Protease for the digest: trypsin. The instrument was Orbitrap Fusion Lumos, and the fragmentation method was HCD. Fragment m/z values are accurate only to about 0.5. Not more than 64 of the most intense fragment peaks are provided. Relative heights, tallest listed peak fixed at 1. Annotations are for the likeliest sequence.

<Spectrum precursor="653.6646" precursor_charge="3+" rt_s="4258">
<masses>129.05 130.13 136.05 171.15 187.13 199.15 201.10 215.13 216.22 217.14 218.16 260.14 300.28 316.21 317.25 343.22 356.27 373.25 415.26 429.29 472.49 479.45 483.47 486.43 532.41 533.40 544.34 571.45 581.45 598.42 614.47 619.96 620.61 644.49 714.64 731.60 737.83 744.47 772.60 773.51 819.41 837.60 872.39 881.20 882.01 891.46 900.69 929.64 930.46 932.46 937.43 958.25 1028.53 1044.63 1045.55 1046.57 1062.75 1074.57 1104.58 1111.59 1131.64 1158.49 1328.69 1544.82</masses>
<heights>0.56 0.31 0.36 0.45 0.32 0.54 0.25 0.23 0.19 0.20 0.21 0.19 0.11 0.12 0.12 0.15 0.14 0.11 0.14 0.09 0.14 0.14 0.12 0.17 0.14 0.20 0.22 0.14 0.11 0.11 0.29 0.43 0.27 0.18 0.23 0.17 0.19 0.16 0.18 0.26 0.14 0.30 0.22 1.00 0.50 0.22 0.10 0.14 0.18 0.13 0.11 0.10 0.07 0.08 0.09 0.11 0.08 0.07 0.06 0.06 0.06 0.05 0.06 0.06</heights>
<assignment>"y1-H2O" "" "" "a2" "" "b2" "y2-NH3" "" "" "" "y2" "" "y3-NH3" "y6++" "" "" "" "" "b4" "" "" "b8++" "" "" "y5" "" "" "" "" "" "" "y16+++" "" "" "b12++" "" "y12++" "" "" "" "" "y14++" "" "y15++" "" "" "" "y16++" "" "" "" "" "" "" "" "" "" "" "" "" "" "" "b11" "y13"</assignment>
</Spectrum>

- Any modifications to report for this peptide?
  None to report.

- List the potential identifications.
  TPSEAERWLEEVSQVAK
Probability: 0.99

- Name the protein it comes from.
  Numb-like protein (Numbl, O08919), residues 409 to 425.